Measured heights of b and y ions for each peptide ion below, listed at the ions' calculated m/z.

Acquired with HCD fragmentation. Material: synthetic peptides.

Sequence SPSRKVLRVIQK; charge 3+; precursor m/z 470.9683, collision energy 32
- 147.11, 28 (y1)
- 185.09, 4 (b2)
- 275.17, 3 (y2)
- 328.20, 7 (b6++)
- 388.26, 2 (y3)
- 462.79, 22 (b8++)
- 487.32, 2 (y4)
- 512.32, 23 (b9++)
- 556.32, 4 (b5)
- 568.87, 55 (b10++)
- 613.91, 12 (y10++)
- 632.90, 100 (b11++)
- 655.39, 3 (b6)
- 662.43, 13 (y11++)
- 756.51, 4 (y6)

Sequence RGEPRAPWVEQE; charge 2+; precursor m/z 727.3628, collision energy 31
- 148.06, 6 (y1)
- 214.13, 3 (b2)
- 276.12, 12 (y2)
- 343.17, 100 (b3)
- 475.75, 5 (b8++)
- 525.29, 9 (b9++)
- 589.81, 67 (b10++)
- 596.33, 10 (b5)
- 653.84, 28 (b11++)
- 667.36, 8 (b6)
- 787.36, 11 (y6)
- 858.40, 5 (y7)
- 1111.55, 60 (y9)
- 1297.62, 6 (y11)

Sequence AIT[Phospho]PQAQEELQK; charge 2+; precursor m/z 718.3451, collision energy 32
- 147.11, 14 (y1)
- 185.13, 19 (b2)
- 275.17, 12 (y2)
- 366.14, 36 (b3)
- 388.26, 14 (y3)
- 517.30, 11 (y4)
- 535.78, 64 (y9++)
- 646.34, 15 (y5)
- 662.29, 2 (b6)
- 774.40, 20 (y6)
- 845.44, 61 (y7)
- 973.49, 19 (y8)
- 1070.55, 100 (y9)
- 1251.56, 2 (y10)

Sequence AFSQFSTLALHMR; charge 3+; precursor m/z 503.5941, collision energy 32
- 175.12, 18 (y1)
- 219.11, 49 (b2)
- 222.11, 11 (y3++)
- 278.65, 7 (y4++)
- 306.16, 27 (y2)
- 314.17, 10 (y5++)
- 370.72, 14 (y6++)
- 421.24, 16 (y7++)
- 443.22, 62 (y3)
- 464.76, 24 (y8++)
- 538.29, 35 (y9++)
- 556.30, 55 (y4)
- 581.27, 2 (b5)
- 602.31, 4 (b11++)
- 627.34, 100 (y5)
- 645.83, 21 (y11++)
- 719.37, 1 (y12++)
- 740.42, 51 (y6)
- 841.47, 44 (y7)
- 928.50, 72 (y8)
- 1075.57, 66 (y9)

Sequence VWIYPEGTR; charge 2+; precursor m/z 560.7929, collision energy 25
- 280.15, 3 (y5++)
- 286.15, 76 (b2)
- 333.19, 3 (y3)
- 361.68, 1 (y6++)
- 399.24, 23 (b3)
- 511.26, 10 (y8++)
- 559.28, 48 (y5)
- 562.30, 4 (b4)
- 722.35, 60 (y6)
- 835.43, 100 (y7)
- 1021.51, 4 (y8)

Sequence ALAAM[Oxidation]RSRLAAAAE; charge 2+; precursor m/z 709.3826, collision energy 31
- 148.06, 45 (y1)
- 185.13, 46 (b2)
- 219.10, 55 (y2)
- 256.17, 34 (b3)
- 290.13, 15 (y3)
- 327.20, 14 (b4)
- 361.17, 14 (y4)
- 437.24, 27 (b8++)
- 472.77, 15 (y9++)
- 529.30, 13 (b10++)
- 564.82, 14 (b11++)
- 600.34, 20 (b12++)
- 630.34, 9 (b6)
- 635.86, 100 (b13++)
- 788.43, 26 (y8)

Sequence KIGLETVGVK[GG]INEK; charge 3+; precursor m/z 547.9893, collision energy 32
- 147.11, 12 (y1)
- 242.19, 4 (b2)
- 276.16, 9 (y2)
- 321.69, 3 (b6++)
- 373.21, 10 (y5++)
- 390.20, 34 (y3)
- 412.29, 4 (b4)
- 422.75, 14 (y6++)
- 451.26, 12 (y7++)
- 500.79, 5 (y8++)
- 503.28, 50 (y4)
- 541.33, 21 (b5)
- 642.38, 56 (b6)
- 700.89, 3 (y12++)
- 741.45, 10 (b7)
- 745.42, 68 (y5)
- 757.43, 4 (y13++)
- 798.47, 31 (b8)
- 844.49, 23 (y6)
- 897.54, 18 (b9)
- 901.51, 100 (y7)
- 1000.58, 12 (y8)
- 1101.63, 8 (y9)

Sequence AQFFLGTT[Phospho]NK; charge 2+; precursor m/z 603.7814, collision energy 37
- 147.11, 15 (y1)
- 200.10, 100 (b2)
- 261.16, 25 (y2)
- 347.17, 24 (b3)
- 543.22, 2 (y4)
- 600.24, 17 (y5)
- 713.32, 11 (y6)
- 860.39, 9 (y7)
- 1007.46, 8 (y8)

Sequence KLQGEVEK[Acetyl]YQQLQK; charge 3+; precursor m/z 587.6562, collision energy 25
- 147.11, 32 (y1)
- 275.17, 20 (y2)
- 370.24, 10 (b3)
- 388.26, 18 (y3)
- 404.22, 19 (y6++)
- 477.77, 29 (b8++)
- 489.27, 34 (y7++)
- 516.31, 21 (y4)
- 553.80, 6 (y8++)
- 556.31, 18 (b5)
- 559.30, 17 (b9++)
- 644.37, 56 (y5)
- 655.38, 40 (b6)
- 687.36, 26 (b11++)
- 743.90, 21 (b12++)
- 784.42, 37 (b7)
- 807.44, 100 (y6)
- 807.93, 7 (b13++)
- 954.53, 52 (b8)
- 977.54, 24 (y7)
- 1117.59, 22 (b9)

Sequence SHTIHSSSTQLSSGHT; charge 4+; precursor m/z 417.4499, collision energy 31
- 120.07, 23 (y1)
- 129.07, 10 (y2++)
- 201.09, 4 (y4++)
- 225.10, 9 (b2)
- 244.61, 7 (y5++)
- 257.12, 31 (y2)
- 288.65, 4 (b5++)
- 314.15, 22 (y3)
- 332.16, 7 (b6++)
- 375.68, 22 (b7++)
- 401.18, 66 (y4)
- 410.19, 26 (y12+++)
- 419.20, 20 (b8++)
- 469.72, 24 (b9++)
- 488.21, 100 (y5)
- 533.75, 22 (b10++)
- 576.29, 21 (b5)
- 601.29, 19 (y6)
- 663.32, 10 (b6)
- 750.35, 7 (b7)
- 837.38, 5 (b8)
- 938.43, 6 (b9)

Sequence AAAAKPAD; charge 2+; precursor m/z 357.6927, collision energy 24
- 134.04, 10 (y1)
- 143.08, 68 (b2)
- 214.12, 10 (b3)
- 286.66, 12 (y6++)
- 302.13, 54 (y3)
- 322.17, 9 (y7++)
- 430.23, 17 (y4)
- 501.27, 36 (y5)
- 510.30, 3 (b6)
- 572.30, 100 (y6)
- 581.34, 2 (b7)
- 643.34, 13 (y7)

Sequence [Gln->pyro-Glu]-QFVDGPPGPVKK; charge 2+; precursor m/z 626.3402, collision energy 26
- 147.11, 17 (y1)
- 259.11, 3 (b2)
- 275.21, 18 (y2)
- 358.18, 22 (b3)
- 361.73, 9 (y7++)
- 374.28, 1 (y3)
- 390.24, 100 (y8++)
- 447.76, 34 (y9++)
- 471.33, 7 (y4)
- 473.20, 18 (b4)
- 497.29, 18 (y10++)
- 528.35, 9 (y5)
- 530.22, 16 (b5)
- 570.82, 2 (y11++)
- 625.40, 31 (y6)
- 722.46, 38 (y7)
- 779.48, 55 (y8)
- 781.35, 3 (b8)
- 894.50, 32 (y9)
- 977.47, 2 (b10)
- 993.57, 2 (y10)

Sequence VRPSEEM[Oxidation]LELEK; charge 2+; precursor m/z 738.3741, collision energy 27
- 147.11, 76 (y1)
- 256.18, 64 (b2)
- 276.16, 56 (y2)
- 389.24, 58 (y3)
- 423.19, 23 (b7++)
- 479.74, 17 (b8++)
- 518.28, 11 (y4)
- 544.26, 62 (b9++)
- 569.30, 14 (b5)
- 600.80, 27 (b10++)
- 610.79, 28 (y10++)
- 631.37, 7 (y5)
- 665.32, 13 (b11++)
- 688.84, 8 (y11++)
- 698.35, 22 (b6)
- 778.40, 9 (y6)
- 845.38, 29 (b7)
- 907.44, 8 (y7)
- 958.47, 17 (b8)
- 1036.49, 10 (y8)
- 1087.51, 100 (b9)
- 1200.59, 63 (b10)
- 1220.57, 78 (y10)
- 1329.64, 81 (b11)